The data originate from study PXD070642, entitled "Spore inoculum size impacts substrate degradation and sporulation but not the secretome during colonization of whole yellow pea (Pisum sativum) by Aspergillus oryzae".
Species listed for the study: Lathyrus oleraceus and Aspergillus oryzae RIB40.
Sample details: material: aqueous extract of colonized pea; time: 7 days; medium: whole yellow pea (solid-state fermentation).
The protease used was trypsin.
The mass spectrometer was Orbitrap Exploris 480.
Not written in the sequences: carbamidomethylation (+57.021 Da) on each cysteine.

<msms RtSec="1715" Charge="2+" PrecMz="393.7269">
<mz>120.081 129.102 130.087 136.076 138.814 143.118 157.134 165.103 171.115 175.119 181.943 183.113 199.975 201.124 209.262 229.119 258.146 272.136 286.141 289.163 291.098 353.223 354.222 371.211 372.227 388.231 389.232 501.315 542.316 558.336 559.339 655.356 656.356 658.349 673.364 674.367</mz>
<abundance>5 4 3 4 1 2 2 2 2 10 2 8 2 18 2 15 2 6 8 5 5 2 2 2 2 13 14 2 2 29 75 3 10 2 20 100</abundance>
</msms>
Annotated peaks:
175.119 y1
289.163 y2
388.231 y3
501.315 y4
558.336 y5
673.364 y6
229.119 b2
286.141 b3
272.136 y2-NH3
655.356 y6-H2O
201.124 a2
258.146 a3
Possible peptides:
1. IDGLVNR - 99%
Formula: C33H59N11O11
Precursor error: -0.4 ppm
Explained intensity: 34%
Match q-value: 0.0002
Protein: DNA, SC103 (AO090103000073, Q2TYX2)
Protein positions: 128-134
Observed mass: 785.439 Da
Order not fixed by the main ion series: none